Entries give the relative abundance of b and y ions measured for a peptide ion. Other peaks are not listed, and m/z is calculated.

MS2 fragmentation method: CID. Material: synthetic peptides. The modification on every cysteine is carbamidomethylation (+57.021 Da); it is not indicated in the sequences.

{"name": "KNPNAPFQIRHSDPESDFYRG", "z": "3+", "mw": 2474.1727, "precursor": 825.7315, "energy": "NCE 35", "mz": [1117.025,970.427,753.384,975.958,1011.477,967.461,1174.046,542.272,1068.498,733.326,789.868,543.230,655.276,525.278,866.432,583.825,695.871,927.432,1166.643,1309.544,652.355,657.299,243.145,485.717,853.898,769.399,1010.542,622.331,1085.453,1172.485,454.241,437.190,873.374,395.204,340.198,897.458,1122.527,1505.761,329.153,385.203,1303.702,449.233,1390.734,232.140,1578.729,1200.578,263.143,1818.888], "intensity": [100.0,55.7,52.1,26.5,10.9,8.3,7.8,7.5,4.8,3.4,3.4,2.4,1.9,1.8,1.8,1.3,1.3,1.3,1.2,1.1,1.1,1.0,1.0,0.9,0.9,0.9,0.8,0.7,0.7,0.6,0.6,0.6,0.5,0.5,0.4,0.3,0.3,0.2,0.2,0.1,0.1,0.1,0.1,0.1,0.1,0.1,0.1,0.1], "assignment": ["y19²⁺","y8","b13²⁺","y16²⁺","y17²⁺","b17²⁺","y20²⁺","y4","y18²⁺","y12²⁺","y13²⁺","y9²⁺","y11²⁺","b5","b15²⁺","b10²⁺","b12²⁺","y15²⁺","b10","y11","b11²⁺","y5","b2","y8²⁺","y14²⁺","b7","b9","b6","y9","y10","b4","y7²⁺","y7","y3","b3","b8","b19²⁺","b13","y5²⁺","b7²⁺","b11","b8²⁺","b12","y2","y13","b20²⁺","b5²⁺","b16"]}

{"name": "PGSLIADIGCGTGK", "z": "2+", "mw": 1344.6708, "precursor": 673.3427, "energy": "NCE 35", "mz": [878.404,991.488,692.340,807.367,579.255,654.346,468.282,355.198,539.319,242.114,522.234,767.430,1104.572,1191.604,1142.551,1248.625,362.203,824.451,305.182,984.482,1199.573,496.247,404.187,596.306,1041.503,204.134,439.705], "intensity": [100.0,40.5,38.9,37.4,35.3,28.1,20.8,20.0,11.5,9.5,7.7,7.1,6.1,5.8,4.8,4.0,3.3,2.3,2.2,2.0,1.9,1.8,1.7,1.6,1.4,0.9,0.4], "assignment": ["y9","y10","y7","y8","y6","b7","b5","b4","b6","b3","y5","b8","y11","y12","b12","y13","y4","b9","y3","b10","b13","y10²⁺","y8²⁺","y12²⁺","b11","y2","y9²⁺"]}

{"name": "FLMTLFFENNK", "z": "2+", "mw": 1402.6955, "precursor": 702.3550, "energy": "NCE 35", "mz": [798.378,1143.550,1143.554,651.310,1012.510,606.332,911.462,753.400,504.241,261.156,261.160,572.279,900.469,375.199,493.248,1029.511,1257.597,392.200,628.821,456.235,1256.634,326.158,399.693], "intensity": [100.0,45.4,45.4,42.2,37.1,29.4,24.5,20.1,19.3,17.9,17.9,15.0,11.9,11.8,9.9,8.3,4.3,4.3,3.0,1.7,1.7,0.5,0.4], "assignment": ["y6","y9","b9","y5","y8","b5","y7","b6","y4","y2","b2","y9²⁺","b7","y3","b4","b8","b10","b3","y10²⁺","y7²⁺","y10","y5²⁺","y6²⁺"]}

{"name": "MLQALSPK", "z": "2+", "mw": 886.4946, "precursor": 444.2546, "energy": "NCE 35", "mz": [643.377,331.198,515.319,644.344,245.132,756.461,557.312,373.190,244.166,322.192,378.734,147.113,741.396,258.163,222.644], "intensity": [100.0,32.9,30.7,30.0,29.2,18.3,15.6,13.3,8.9,5.9,5.2,4.2,3.7,0.4,0.1], "assignment": ["y6","y3","y5","b6","b2","y7","b5","b3","y2","y6²⁺","y7²⁺","y1","b7","y5²⁺","y4²⁺"]}